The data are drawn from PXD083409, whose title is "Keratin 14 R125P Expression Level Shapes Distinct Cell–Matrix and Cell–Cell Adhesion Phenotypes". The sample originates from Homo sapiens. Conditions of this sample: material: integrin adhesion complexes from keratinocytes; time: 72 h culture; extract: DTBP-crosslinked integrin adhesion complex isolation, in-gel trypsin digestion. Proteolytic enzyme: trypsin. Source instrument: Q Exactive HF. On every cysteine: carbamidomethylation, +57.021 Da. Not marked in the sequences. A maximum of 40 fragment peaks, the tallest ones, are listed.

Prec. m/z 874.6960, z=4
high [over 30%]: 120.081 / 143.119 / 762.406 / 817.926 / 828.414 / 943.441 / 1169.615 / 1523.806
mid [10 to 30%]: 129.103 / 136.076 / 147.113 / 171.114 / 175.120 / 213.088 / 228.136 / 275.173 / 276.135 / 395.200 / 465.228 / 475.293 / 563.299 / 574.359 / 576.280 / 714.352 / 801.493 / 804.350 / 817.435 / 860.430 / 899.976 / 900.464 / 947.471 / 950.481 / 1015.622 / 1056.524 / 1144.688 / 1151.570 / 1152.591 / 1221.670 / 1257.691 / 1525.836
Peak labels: 175.120 is y1; 563.299 is y4; 828.414 is y6; 943.441 is y7; 1056.524 is y8; 1169.615 is y9; 1523.806 is y13; 762.406 is y13²⁺; 899.976 is y15²⁺; 171.114 is b2; 1152.591 is y9-NH3; 817.435 is y14-H2O²⁺; 817.926 is y14-NH3²⁺; 143.119 is a2; 276.135 is internal FQ; 120.081 is Imm-F
Proposed sequence: GLPPTDHLQASFGFQTFQPSGILLDHQTWTR
Probability correct: 90%
Chemical formula: C160H235N43O46
Error: +5.1 ppm
Explained intensity: 57%
Protein match: Laminin subunit alpha-3 (LAMA3, Q16787)
Peptide ends: one end was not made by the enzyme